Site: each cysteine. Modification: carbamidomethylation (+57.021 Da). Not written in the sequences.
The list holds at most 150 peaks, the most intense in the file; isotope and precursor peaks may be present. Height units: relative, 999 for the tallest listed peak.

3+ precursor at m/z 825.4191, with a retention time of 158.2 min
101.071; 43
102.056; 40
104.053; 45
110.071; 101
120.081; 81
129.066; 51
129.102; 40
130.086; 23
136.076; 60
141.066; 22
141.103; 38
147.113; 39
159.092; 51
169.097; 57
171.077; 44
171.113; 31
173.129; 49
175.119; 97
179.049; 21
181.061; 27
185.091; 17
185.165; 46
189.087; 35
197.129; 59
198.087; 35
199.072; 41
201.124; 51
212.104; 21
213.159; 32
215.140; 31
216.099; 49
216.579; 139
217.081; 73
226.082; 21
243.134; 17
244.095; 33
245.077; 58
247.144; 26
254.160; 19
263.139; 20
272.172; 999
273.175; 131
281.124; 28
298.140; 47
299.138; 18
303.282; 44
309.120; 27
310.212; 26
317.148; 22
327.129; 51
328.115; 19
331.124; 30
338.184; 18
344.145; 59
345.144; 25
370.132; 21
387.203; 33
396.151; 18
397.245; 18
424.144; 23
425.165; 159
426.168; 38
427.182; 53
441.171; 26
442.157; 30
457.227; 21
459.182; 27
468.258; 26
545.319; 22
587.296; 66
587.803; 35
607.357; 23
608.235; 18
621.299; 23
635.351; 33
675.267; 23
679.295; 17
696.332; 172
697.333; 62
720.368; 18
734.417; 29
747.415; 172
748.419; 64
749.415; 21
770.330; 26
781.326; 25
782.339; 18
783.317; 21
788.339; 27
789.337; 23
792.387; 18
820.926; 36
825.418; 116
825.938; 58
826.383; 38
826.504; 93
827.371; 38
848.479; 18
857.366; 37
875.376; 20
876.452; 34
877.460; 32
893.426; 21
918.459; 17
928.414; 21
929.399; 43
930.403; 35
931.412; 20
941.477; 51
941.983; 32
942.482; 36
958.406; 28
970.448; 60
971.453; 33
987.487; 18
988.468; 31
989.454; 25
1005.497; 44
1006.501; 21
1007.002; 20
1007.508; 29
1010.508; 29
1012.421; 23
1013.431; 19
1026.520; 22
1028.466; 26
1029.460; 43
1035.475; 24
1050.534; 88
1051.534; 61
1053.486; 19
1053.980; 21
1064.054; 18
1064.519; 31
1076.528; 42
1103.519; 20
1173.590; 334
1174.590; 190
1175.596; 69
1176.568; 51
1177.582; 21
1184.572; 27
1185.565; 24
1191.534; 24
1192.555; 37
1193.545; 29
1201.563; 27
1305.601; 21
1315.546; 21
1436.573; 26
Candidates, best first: {"TDSDQQISILTVPAEEPGTFAVR": "90%"}
Elemental formula: C107H172N28O39 | Calculated monoisotopic mass: 2473.2336 Da | Mass error: +0.7 ppm | Explained intensity: 28% | Cleavages seen: 10 of 22 | Source protein: Rab proteins geranylgeranyltransferase component A 1 (CHM, P24386) | Organism: Homo sapiens
Annotated peaks: 101.071: immonium Q, 102.056: immonium E, 120.081: immonium F, 175.119: y1, 189.087: a2, 199.072: b2-H2O, 298.140: internal PAE, 331.124: internal SDQ, 427.182: internal PAEE, 459.182: internal SDQQ, 587.296: y11++, 587.803: y11++ isotope, 675.267: b6, 747.415: y7, 748.419: y7 isotope, 770.330: b7-H2O, 788.339: b7, 789.337: b7 isotope, 825.418: prec+++, 857.366: b8-H2O, 875.376: b8, 876.452: y8, 877.460: y8 isotope, 970.448: b9-H2O, 971.453: b9-H2O isotope, 987.487: y9-H2O, 988.468: b9, 1005.497: y9, 1006.501: y9 isotope, 1076.528: y10, 1173.590: y11, 1174.590: y11 isotope, 1175.596: y11 2nd isotope, 1184.572: b11-H2O, 1185.565: b11-H2O isotope

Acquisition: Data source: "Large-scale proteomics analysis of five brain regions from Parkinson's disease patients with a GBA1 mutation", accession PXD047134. Organism: Homo sapiens. Experimental condition: material: brain tissue; clinical group: control. Proteins were proteolysed with trypsin. The fragmentation method was HCD, and the measurements were made on Q Exactive HF.